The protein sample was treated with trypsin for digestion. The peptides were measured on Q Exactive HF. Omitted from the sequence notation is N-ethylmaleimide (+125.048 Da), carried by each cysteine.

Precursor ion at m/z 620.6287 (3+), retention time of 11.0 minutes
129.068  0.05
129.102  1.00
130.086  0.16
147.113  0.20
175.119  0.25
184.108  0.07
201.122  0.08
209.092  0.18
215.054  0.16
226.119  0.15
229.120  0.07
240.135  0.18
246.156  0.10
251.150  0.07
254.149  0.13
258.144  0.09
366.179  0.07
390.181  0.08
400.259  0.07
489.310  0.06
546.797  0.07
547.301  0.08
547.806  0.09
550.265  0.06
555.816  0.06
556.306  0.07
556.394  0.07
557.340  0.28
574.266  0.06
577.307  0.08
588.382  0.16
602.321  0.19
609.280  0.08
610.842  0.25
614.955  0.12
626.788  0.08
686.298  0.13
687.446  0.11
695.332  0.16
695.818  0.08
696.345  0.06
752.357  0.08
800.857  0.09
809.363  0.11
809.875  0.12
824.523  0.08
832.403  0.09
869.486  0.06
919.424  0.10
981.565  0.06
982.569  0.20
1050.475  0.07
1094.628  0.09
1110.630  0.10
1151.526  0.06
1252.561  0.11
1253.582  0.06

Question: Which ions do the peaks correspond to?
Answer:
147.113,y1 +K
695.332,y5
832.403,y6 +H
919.424,y7 +S
1050.475,y8 +M
1151.526,y9 +T
1252.561,y10 +T
626.788,y10++
809.363,y13++ +DLH
129.102,y1-H2O
130.086,y1-NH3
258.144,y2-H2O
686.298,y11-H2O++
800.857,y13-NH3++
226.119,b2-NH3
574.266,b10-H2O++
614.955,prec-NH3+++
366.179,internal DLH

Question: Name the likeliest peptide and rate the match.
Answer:
* NKDLHTTMSHYQQEK	confident, 99%